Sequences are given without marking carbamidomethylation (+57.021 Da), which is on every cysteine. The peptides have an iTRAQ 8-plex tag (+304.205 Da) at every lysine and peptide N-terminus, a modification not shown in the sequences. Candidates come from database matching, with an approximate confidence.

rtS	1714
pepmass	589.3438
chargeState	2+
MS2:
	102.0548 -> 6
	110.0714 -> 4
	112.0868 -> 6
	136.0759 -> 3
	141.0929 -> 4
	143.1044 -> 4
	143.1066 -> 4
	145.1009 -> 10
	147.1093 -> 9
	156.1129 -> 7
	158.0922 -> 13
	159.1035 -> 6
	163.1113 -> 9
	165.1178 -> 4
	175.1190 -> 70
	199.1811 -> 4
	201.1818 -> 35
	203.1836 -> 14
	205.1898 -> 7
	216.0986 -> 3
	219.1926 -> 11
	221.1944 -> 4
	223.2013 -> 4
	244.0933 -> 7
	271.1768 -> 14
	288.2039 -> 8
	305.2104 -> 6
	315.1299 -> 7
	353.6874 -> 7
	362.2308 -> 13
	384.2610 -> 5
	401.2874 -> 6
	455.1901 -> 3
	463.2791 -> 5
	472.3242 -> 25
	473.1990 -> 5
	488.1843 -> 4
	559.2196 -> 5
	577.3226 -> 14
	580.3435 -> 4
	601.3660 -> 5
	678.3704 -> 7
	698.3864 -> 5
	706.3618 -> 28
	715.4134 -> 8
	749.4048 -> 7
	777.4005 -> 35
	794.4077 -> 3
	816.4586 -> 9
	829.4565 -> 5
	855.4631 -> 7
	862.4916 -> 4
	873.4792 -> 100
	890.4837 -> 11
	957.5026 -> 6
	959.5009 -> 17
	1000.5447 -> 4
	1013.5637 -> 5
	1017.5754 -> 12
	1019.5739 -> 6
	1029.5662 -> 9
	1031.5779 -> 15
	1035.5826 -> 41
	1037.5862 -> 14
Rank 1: GTNEALLR
Assignment confidence: 0.99
Intensity explained: 58%; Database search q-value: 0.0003; Measured neutral mass: 1176.673 Da; Stretches of unproven order: none
Labelled peaks:
m/z 102.05: imm(E)
m/z 112.09: imm(R-NH3)
m/z 158.09: y1-NH3
m/z 175.12: y1
m/z 216.10: int(TN)
m/z 244.09: int(NE)
m/z 271.18: y2-NH3
m/z 288.20: y2
m/z 305.21: whole tag
m/z 315.13: int(NEA)
m/z 362.23: b1
m/z 384.26: y3-NH3
m/z 401.29: y3
m/z 463.28: b2
m/z 472.32: y4
m/z 577.32: b3
m/z 580.34: parent-H2O²⁺
m/z 601.37: y5
m/z 678.37: a4
m/z 698.39: y6-NH3
m/z 706.36: b4
m/z 715.41: y6
m/z 749.40: a5
m/z 777.40: b5
m/z 816.46: y7
m/z 862.49: a6
m/z 873.48: b6-NH3
m/z 890.48: b6

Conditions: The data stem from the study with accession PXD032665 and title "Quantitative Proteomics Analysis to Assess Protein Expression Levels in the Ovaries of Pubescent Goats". Sampled organism(s): Capra hircus. Sample conditions: strain: Anhui white goat; material: ovary; itraq mix: prepubertal and pubertal ovaries. enzyme=trypsin. Instrument of acquisition: Q Exactive HF.